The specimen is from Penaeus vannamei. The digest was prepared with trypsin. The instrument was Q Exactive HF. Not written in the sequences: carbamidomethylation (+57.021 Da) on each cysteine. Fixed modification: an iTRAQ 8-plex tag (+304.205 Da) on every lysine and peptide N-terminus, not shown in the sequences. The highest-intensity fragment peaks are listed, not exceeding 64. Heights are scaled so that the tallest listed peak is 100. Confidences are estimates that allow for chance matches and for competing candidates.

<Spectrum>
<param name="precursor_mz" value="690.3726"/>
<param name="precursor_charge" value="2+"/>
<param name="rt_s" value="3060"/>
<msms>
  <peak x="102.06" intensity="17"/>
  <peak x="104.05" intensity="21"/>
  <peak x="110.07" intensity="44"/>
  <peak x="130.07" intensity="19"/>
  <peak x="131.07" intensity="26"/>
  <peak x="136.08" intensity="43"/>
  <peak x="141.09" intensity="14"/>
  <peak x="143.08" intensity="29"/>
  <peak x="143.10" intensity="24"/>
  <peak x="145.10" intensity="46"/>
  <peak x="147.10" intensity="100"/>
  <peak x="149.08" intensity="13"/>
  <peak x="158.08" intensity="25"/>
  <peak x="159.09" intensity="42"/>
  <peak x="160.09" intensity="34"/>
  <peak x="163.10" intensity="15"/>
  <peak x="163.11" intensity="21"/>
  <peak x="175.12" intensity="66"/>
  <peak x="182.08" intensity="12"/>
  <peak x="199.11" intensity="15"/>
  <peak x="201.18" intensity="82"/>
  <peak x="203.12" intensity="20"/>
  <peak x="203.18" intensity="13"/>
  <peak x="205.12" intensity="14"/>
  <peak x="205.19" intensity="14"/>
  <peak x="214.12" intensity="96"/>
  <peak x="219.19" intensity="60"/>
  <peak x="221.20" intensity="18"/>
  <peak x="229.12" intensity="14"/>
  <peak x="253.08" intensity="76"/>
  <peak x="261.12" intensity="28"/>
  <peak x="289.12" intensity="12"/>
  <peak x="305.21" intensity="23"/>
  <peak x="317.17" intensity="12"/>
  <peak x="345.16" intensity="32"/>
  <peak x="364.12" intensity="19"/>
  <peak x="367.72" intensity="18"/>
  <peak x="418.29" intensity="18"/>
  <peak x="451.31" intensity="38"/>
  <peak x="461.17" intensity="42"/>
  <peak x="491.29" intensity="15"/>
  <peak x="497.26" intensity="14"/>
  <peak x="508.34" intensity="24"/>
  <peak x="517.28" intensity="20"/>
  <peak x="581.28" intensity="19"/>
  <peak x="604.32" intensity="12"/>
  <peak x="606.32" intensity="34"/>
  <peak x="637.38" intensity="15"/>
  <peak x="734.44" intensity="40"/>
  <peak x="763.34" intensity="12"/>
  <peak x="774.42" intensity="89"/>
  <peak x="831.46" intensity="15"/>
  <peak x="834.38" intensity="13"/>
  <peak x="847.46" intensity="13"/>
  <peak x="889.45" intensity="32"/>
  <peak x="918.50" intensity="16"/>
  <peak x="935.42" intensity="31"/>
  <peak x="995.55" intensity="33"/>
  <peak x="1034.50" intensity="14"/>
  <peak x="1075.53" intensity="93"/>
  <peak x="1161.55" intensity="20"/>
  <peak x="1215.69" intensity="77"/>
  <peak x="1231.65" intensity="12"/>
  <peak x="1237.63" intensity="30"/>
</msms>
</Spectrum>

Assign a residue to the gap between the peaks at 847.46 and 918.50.
With a residue mass of 71.04, alanine (A) matches the gap of 71.04.

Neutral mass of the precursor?
1378.731 Da, the result of (m/z minus 1.00728) times 2.

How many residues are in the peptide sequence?
Peptide length = 9 residues.

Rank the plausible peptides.
1) WDGLAAWTR, probability 0.99

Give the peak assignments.
159.09 immonium W, 175.12 y1, 491.29 b1, 604.32 y5, 606.32 b2, 774.42 y7, 847.46 b5, 889.45 y8, 918.50 b6

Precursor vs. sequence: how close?
The calculated m/z is 690.3723, so the error is +0.4 ppm.

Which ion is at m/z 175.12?
The peak at m/z 175.12 is the ion y1, which here means the last residue (R), charge 1+.